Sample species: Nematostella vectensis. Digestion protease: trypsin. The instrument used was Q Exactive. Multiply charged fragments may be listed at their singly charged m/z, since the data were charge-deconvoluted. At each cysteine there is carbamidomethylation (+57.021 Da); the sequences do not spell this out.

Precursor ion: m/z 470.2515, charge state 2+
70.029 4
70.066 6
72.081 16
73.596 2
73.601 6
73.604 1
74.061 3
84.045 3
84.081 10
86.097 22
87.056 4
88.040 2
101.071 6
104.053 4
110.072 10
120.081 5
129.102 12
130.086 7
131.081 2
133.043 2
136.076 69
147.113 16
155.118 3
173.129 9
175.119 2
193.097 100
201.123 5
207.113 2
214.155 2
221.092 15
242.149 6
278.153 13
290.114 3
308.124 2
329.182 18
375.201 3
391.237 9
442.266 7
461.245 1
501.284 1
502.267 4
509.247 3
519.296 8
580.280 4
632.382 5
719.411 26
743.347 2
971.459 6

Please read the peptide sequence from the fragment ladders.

The precursor appears at m/z 470.2515 with charge 2+; its neutral mass is 938.488 Da.

Beginning at water plus a proton (19.018), read the y ions from the C-terminus:
y1 147.113: +128.095 = K
y2 278.153: +131.040 = M
y3 391.237: +113.084 = L/I
y4 519.296: +128.059 = Q
y5 632.382: +113.086 = L/I
y6 719.411: +87.029 = S
Going from the last y ion to the whole peptide (MH+): 220.08 = a gap that fits G + Y (order open)

b ions, from the N-terminus, starting at a proton (1.007):
b2 221.092: +220.085 = a gap that fits G + Y (order open)
b3 308.124: +87.032 = S

Combined: [220.085 Da]SLQLMK. These steps give only the mass of each gap. I and L are not distinguished.

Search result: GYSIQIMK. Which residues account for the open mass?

GY accounts for the 220.085 gap (calc. 220.085).
Peptide mass: 938.490 Da (calculated).

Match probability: 99%
Identified fragments: 84.05 immonium Q-NH3, 84.08 immonium K-NH3, 86.10 immonium L/I, 101.07 immonium Q, 104.05 immonium M, 129.10 y1-H2O+, 130.09 y1-NH3+, 136.08 immonium Y, 147.11 y1+, 173.13 internal-SI-CO, 193.10 a2+, 201.12 internal-SI, 214.16 internal-IQ-CO, 221.09 b2+, 242.15 internal-IQ, 278.15 y2+, 290.11 b3-H2O+, 308.12 b3+, 329.18 internal-SIQ, 391.24 y3+, 442.27 internal-SIQI, 461.25 prec-H2O++, 501.28 y4-H2O+, 502.27 y4-NH3+, 519.30 y4+, 632.38 y5+, 719.41 y6+